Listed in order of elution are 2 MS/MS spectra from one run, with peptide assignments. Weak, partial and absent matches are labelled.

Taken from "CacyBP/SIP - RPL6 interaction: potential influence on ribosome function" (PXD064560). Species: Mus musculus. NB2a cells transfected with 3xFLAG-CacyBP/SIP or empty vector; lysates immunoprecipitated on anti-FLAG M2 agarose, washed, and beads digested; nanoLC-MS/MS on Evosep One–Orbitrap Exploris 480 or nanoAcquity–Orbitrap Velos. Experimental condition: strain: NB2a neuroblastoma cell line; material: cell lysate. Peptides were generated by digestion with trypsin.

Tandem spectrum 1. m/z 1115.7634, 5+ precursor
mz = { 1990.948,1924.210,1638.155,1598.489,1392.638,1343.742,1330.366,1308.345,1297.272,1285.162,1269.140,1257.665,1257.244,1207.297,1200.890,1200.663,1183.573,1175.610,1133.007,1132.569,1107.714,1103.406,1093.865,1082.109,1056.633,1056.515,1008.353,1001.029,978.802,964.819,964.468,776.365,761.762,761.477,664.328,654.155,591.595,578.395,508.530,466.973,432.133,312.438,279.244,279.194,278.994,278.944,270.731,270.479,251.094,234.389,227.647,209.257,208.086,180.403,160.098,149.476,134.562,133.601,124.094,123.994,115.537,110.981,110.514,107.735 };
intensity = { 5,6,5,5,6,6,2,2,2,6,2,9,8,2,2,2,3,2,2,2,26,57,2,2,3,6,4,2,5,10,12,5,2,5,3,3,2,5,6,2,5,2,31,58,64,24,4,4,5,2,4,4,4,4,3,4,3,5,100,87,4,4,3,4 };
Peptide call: no confident match

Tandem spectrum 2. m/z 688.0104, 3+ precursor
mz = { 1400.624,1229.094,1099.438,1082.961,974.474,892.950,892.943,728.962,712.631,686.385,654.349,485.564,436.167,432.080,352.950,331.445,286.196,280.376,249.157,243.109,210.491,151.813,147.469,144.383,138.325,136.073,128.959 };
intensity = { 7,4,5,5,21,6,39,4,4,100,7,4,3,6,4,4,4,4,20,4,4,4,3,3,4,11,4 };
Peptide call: no reliable match